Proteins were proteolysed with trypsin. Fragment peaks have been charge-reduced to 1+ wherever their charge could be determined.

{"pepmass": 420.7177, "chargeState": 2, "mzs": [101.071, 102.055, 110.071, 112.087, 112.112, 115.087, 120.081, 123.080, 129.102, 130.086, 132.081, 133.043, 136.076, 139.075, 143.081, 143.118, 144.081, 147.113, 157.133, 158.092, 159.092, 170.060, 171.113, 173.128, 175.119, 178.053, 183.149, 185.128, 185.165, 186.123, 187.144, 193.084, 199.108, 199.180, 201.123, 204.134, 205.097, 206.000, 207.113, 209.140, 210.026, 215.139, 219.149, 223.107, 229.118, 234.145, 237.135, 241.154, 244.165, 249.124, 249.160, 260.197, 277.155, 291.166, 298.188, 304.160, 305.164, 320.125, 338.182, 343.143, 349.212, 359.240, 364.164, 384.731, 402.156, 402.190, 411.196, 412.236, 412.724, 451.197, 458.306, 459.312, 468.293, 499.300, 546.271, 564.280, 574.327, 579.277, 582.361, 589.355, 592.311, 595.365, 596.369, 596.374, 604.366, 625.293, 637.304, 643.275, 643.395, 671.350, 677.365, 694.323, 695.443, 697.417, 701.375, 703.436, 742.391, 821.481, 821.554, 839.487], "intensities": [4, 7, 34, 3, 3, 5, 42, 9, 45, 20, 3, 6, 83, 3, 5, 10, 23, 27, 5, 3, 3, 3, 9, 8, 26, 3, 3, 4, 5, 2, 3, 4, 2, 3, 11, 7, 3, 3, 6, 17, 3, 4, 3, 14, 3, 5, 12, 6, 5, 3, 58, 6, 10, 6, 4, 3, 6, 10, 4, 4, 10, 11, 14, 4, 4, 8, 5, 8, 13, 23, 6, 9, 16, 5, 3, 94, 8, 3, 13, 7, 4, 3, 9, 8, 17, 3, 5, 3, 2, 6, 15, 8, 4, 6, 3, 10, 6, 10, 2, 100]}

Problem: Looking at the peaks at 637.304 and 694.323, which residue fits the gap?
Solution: The two peaks differ by 57.019; this matches glycine (G), residue mass 57.021.

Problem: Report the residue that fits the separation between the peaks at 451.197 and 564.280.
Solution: The step is 113.083; leucine or isoleucine (L/I) has residue mass 113.084 and matches it.

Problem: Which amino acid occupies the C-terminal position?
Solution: That is lysine (K).

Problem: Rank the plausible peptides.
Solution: YILSC(+57.02)GK
Posterior probability: 0.99
Could also be: none

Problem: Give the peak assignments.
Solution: y1-H2O (129.102) | y1-NH3 (130.086) | immonium C(cam) (133.043) | immonium Y (136.076) | y1 (147.113) | y2-H2O (186.123) | y2 (204.134) | a2 (249.160) | b2 (277.155) | y3 (364.164) | y4 (451.197) | y5-H2O (546.271) | y5 (564.280) | b5 (637.304) | y6 (677.365) | b6 (694.323)

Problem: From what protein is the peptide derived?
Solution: Cleavage stimulation factor 50 kDa subunit (LOC104247425, A0A1U7YF23, Nicotiana sylvestris), residues 332 to 338 (not unique: other genes encoding it, 4).